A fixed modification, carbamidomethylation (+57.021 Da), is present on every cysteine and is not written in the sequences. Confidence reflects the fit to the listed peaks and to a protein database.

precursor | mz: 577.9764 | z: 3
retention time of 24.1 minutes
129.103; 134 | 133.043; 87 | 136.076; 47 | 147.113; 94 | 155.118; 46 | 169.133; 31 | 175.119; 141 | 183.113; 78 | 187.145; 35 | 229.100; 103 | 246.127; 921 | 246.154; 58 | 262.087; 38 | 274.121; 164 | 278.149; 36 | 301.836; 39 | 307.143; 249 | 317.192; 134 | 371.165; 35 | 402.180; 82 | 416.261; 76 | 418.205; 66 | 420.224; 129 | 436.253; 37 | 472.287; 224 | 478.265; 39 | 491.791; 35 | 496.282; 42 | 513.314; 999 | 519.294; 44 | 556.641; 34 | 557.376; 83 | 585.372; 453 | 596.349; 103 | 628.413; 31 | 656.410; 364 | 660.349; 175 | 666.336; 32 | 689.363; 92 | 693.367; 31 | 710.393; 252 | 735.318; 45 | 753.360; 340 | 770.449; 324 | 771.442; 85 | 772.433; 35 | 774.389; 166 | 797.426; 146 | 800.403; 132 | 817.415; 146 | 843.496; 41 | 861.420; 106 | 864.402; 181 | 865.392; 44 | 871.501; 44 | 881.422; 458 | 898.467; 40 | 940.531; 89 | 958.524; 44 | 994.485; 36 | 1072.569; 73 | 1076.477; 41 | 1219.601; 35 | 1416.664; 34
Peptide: RTTLIANTSNM[Oxidation]PVAAR [firm]
Chemical formula: C71H126N24O24S | Error: -1.4 ppm | Backbone bonds with an ion: 12 of 15 | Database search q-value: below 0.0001 | Observed mass: 1730.907 Da
Ions assigned: 175.119 y(1)+; 246.154 y(2)+; 262.087 int. NM[Oxidation]; 317.192 y(3)+; 416.261 y(4)+; 436.253 b(8)++; 472.287 b(4)+; 496.282 y(5)-NH3+; 513.314 y(5)+; 556.641 p-CH4SO+++; 557.376 a(5)+; 585.372 b(5)+; 596.349 y(6)-CH4SO+; 628.413 a(6)+; 656.410 b(6)+; 660.349 y(6)+; 710.393 y(7)-CH4SO+; 770.449 b(7)+; 774.389 y(7)+; 797.426 y(8)-CH4SO+; 861.420 y(8)+; 871.501 b(8)+; 898.467 y(9)-CH4SO+; 940.531 b(9)-H2O+; 958.524 b(9)+; 1072.569 b(10)+; 1219.601 b(11)+

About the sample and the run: Taxon: Sordaria macrospora. Sample conditions: strain: R19027 (wild type); genotype: wild type; genome: PRJNA391581; material: mycelium; time: 7 days; medium: BMM liquid medium; method: trypsin digestion, pH 8. Proteolysis was carried out with trypsin.